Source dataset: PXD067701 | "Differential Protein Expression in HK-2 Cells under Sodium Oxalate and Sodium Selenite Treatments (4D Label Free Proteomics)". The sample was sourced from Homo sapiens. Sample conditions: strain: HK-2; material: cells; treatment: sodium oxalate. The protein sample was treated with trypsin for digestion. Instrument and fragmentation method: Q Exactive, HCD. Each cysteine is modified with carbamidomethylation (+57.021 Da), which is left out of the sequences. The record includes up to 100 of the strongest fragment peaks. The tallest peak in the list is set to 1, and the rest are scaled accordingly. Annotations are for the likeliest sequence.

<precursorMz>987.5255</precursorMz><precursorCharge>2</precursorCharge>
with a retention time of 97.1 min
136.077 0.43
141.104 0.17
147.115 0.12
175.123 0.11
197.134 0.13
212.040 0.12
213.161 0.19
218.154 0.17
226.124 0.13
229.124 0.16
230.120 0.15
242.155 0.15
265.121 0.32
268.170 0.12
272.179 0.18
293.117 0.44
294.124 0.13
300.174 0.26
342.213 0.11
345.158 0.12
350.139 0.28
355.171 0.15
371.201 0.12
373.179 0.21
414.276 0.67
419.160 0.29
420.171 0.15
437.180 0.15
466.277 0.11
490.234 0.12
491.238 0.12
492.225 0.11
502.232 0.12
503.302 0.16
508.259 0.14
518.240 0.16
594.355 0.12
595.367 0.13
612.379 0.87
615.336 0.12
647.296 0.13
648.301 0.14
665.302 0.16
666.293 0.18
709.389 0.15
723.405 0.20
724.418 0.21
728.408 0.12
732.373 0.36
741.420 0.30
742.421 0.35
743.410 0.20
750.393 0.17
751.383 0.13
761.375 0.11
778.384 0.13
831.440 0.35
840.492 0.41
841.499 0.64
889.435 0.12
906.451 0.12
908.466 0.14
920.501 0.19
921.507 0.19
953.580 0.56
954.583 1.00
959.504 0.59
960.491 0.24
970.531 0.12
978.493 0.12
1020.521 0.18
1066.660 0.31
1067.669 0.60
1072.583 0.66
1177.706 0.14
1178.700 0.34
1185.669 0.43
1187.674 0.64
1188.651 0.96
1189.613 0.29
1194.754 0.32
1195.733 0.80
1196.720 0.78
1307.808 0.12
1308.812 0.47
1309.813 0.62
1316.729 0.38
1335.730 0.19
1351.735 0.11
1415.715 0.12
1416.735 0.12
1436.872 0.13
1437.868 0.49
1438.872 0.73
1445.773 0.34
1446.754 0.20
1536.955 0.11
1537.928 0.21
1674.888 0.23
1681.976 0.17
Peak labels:
175.123,y1
503.302,y4
732.373,y6
831.440,y7
959.504,y8
1072.583,y9
1185.669,y10
1316.729,y11
1445.773,y12
1674.888,y14
300.174,b2
272.179,a2
First choice: IWTQEMLLQVNDQSLR
Match confidence: very likely
Theoretical neutral mass: 1973.0040 Da; Precursor mass error: +16.4 ppm; Explained intensity: 15%; Cleavages seen: 10 of 15; Source protein: Epidermal growth factor receptor kinase substrate 8-like protein 2 (EPS8L2, Q9H6S3); Organism: Homo sapiens; Order not fixed by the main ion series: I1-W2, T3-Q4, N11-D12, Q13-L15